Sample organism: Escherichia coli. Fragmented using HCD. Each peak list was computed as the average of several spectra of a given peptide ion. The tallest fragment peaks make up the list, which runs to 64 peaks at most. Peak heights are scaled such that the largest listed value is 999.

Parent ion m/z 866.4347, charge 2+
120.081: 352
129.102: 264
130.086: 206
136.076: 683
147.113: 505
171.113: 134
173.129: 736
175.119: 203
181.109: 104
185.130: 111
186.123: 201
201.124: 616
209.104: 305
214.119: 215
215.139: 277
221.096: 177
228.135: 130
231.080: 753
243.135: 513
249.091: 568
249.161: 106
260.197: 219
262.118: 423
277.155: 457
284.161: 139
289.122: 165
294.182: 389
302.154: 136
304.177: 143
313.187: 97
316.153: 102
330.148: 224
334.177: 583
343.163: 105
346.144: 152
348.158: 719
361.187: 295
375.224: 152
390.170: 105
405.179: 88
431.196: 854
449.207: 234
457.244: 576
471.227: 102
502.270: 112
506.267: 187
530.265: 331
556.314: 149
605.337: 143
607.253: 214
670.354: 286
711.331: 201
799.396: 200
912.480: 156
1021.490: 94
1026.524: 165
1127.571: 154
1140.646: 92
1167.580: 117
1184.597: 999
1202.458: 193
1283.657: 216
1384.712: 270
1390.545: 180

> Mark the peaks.
147.113 (y1 +K); 294.182 (y2 +F); 457.244 (y3 +Y); 556.314 (y4 +V); 670.354 (y5 +N); 799.396 (y6 +E); 912.480 (y7 +L); 1026.524 (y8 +N); 1127.571 (y9 +T); 1184.597 (y10 +G); 1283.657 (y11 +V); 1384.712 (y12 +T); 201.124 (b2 +SI); 348.158 (b3 +M(+15.99)); 449.207 (b4 +T); 129.102 (y1-H2O); 130.086 (y1-NH3); 277.155 (y2-NH3); 1167.580 (y10-NH3); 284.161 (b3-CH4SO); 330.148 (b3-H2O); 431.196 (b4-H2O); 530.265 (b5-H2O); 173.129 (a2); 186.123 (internal NV-CO); 214.119 (internal NV); 215.139 (internal LE-CO); 221.096 (internal M(+15.99)T-CO); 228.135 (internal NL); 231.080 (internal M(+15.99)T-H2O); 243.135 (internal LE); 249.091 (internal M(+15.99)T); 343.163 (internal ENV); 405.179 (internal M(+15.99)TVG); 471.227 (internal NLEN); 120.081 (Imm-F); 136.076 (Imm-Y)

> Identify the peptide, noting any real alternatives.
SIM(+15.99)TVGTNLENVYFK
Probability correct: 0.99
Alternative assignments: none found

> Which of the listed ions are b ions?
b2, b3 and b4.

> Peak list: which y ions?
y1, y2, y3, y4, y5, y6, y7, y8, y9, y10, y11 and y12.